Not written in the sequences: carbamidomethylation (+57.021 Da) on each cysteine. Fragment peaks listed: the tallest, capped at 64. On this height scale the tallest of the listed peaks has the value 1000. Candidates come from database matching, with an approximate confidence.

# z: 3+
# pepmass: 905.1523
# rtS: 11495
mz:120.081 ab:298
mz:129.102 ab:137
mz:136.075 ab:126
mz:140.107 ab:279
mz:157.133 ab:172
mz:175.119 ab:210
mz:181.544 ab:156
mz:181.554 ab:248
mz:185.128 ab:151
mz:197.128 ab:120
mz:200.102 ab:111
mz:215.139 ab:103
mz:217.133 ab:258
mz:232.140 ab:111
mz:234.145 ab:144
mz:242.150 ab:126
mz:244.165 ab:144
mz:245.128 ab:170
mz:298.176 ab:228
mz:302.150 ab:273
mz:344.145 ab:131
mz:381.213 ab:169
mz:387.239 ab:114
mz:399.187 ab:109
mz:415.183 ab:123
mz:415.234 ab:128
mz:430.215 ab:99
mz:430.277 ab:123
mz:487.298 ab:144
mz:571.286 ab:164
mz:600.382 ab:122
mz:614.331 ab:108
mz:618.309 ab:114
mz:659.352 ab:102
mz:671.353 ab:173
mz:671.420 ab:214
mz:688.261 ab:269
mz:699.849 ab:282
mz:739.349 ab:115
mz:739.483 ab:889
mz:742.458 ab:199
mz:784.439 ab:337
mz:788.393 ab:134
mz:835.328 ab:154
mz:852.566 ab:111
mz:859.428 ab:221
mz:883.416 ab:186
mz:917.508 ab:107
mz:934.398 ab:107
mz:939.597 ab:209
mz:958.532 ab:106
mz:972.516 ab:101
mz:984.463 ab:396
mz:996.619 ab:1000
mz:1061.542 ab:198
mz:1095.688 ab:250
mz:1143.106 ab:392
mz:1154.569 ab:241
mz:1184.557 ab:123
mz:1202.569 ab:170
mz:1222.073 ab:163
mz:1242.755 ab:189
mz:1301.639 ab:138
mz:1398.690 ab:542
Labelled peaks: y1+ +R 175.119; y2+ +G 232.140; y4+ +VV 430.277; y7+ +PVI 739.483; y8+ +L 852.566; y9+ +S 939.597; y10+ +G 996.619; y11+ +V 1095.688; y12+ +F 1242.755; b3+ +VMA 302.150; b4+ +Q 430.215; b6+ +AL 614.331; b7+ +G 671.353; b8+ +I 784.439; internal ALG 242.150; internal SLP 298.176; internal PATE 399.187; internal PATECE 688.261; imm(F) 120.081
Top hit: VMAQALGIPATECEFVGSLPVIVVGR
Certainty: very strong
Chemical formula: C121H201N31O35S2
Theoretical neutral mass: 2712.4343 Da
Share of listed intensity explained: 39%
Bonds covered: 14 of 25
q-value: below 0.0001
Protein match: Lysophospholipid acyltransferase LPCAT4 (LPCAT4, Q643R3)
Residues: 292-317
Residues whose order the peaks leave open: V1-A3, A5-L6, P9-E14, P20-I22

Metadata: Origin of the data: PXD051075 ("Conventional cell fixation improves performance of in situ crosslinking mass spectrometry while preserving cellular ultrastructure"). Species in the dataset: Escherichia coli and Homo sapiens. Sample conditions: strain: A549; material: cells; treatment: 4% formaldehyde fixation; dose: 1 mM labeling reagent; time: 30 min labeling; medium: Ham's F-12K with 10% FBS. Digested with trypsin. Instrument: Orbitrap Eclipse, HCD.